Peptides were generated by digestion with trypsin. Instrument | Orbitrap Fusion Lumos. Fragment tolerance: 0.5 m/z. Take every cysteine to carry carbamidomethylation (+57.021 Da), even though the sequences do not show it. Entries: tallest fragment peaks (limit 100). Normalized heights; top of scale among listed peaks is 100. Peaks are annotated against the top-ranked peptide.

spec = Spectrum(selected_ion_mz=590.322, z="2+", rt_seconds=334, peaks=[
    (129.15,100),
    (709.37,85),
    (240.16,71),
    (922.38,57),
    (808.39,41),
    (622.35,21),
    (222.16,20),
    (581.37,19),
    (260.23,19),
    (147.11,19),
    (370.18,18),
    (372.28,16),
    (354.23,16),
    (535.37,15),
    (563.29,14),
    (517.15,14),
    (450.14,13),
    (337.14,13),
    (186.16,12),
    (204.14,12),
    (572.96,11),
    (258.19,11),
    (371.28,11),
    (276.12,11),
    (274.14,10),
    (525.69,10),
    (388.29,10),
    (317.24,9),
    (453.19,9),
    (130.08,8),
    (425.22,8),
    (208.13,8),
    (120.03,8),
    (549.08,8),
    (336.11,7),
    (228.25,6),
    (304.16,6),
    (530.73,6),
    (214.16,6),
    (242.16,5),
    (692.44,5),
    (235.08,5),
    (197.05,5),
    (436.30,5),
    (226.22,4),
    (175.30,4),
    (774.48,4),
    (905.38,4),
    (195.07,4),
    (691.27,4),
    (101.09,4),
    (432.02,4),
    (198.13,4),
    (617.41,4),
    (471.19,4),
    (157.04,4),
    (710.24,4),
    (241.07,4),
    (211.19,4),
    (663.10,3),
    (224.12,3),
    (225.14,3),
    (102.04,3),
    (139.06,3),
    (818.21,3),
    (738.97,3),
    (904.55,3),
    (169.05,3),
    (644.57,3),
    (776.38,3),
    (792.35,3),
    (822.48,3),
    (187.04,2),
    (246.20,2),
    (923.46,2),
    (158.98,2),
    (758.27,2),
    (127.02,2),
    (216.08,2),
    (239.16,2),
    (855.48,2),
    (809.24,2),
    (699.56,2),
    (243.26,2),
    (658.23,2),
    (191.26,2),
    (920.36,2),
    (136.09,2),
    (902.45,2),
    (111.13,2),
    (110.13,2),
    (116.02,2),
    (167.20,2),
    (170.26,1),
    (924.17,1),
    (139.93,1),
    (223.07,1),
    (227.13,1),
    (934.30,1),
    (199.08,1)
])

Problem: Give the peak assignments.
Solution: 129.15 (y1-H2O), 709.37 (y6), 240.16 (b2-H2O), 922.38 (y8), 808.39 (y7), 622.35 (y5), 581.37 (prec-H2O++), 260.23 (y2), 147.11 (y1), 370.18 (y3-H2O), 372.28 (b3), 354.23 (b3-H2O), 535.37 (y4), 258.19 (b2), 388.29 (y3), 453.19 (b4-H2O), 120.03 (Imm-F), 242.16 (y2-H2O), 692.44 (y6-NH3), 471.19 (b4), 710.24 (y6 iso1), 904.55 (y8-H2O), 792.35 (b7), 923.46 (y8 iso1), 809.24 (y7 iso1), 902.45 (b8-H2O)

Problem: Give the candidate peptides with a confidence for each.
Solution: EKNVSSFQLK [confident]

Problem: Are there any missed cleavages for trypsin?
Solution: After K2; 1 in total.

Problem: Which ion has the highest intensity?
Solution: The peak at m/z 129.15 belongs to y1-H2O, i.e. the last residue (K), charge 1+ after loss of water.

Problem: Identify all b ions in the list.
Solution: b2, b3, b4 and b7.